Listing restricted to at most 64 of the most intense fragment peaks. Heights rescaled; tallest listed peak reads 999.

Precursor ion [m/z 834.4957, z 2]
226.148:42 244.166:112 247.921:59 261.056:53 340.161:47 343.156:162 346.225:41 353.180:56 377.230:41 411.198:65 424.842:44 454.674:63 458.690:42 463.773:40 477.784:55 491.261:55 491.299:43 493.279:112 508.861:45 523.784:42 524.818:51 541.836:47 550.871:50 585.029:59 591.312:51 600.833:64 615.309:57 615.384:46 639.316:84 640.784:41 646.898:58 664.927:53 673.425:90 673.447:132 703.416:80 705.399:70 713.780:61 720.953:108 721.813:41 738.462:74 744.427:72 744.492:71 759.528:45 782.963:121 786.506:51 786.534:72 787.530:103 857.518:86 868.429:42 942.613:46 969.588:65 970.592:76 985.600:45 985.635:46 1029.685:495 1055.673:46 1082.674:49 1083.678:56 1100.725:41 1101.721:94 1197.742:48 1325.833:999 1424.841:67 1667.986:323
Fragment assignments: 244.166 y2, 340.161 internal NPQ, 343.156 b3, 411.198 internal NPQA, 493.279 internal PQAPV, 550.871 y10++, 591.312 b11-NH3++, 639.316 b6, 673.447 internal PVHILL, 1029.685 y9, 1083.678 y10-NH3, 1100.725 y10, 1325.833 y12, 1424.841 b13, 1667.986 parent
Match: DINPQAPVHILLIPK (strong)
Error: -0.1 ppm
Intensity explained: 49%
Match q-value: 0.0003
Measured neutral mass: 1666.977 Da
Order not shown by the fragments: D1-N3, P4-Q5, P7-I13, P14-K15

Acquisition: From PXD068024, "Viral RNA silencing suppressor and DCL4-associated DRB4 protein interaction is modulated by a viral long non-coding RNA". Sample origin: Nicotiana benthamiana. Experimental condition: material: leaf; treatment: TurboID-EYFP-p14 (bait); extract: streptavidin enrichment of biotinylated proteins; dose: 200 µM biotin; time: 40 h post-infiltration plus 6 h biotin; method: timsTOF Pro 2, DDA. Proteolytic enzyme: trypsin.